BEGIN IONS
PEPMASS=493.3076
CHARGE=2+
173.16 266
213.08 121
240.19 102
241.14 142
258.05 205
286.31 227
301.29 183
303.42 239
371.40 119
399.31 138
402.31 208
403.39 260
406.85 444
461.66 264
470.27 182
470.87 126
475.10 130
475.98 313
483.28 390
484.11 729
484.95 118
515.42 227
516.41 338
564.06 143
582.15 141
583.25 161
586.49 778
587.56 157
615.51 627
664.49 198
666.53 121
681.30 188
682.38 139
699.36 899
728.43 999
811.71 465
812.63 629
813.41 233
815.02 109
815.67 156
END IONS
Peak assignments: 403.39: y4, 516.41: y5, 615.51: y6, 728.43: y7, 815.67: y8, 258.05: b2, 371.40: b3, 470.27: b4, 583.25: b5, 240.19: b2-H2O, 484.11: prec-H2O²⁺
Suggested sequence: [Carbamidomethyl]-LSIVIQGAK
Certainty: fair, 75%
Also possible: none
Neutral mass: 984.601 Da

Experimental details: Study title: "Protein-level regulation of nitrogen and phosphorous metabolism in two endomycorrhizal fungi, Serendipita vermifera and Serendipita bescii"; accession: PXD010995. Species sampled: Serendipita vermifera MAFF 305830. The study characterises how two endomycorrhizal Serendipitaceae fungi, Serendipita vermifera and Serendipita bescii, respond at the protein level to nitrogen or phosphorus starvation in vitro. Each fungus was grown in control, nitrogen-starved and phosphorus-starved conditions in biological triplicate, and the culture supernatant proteome was profiled, mostly with duplicate injections. The sample: method: 2D LC-MS/MS, LTQ Orbitrap. Proteins were cut into peptides with trypsin. Fragment tolerance: 0.5 m/z.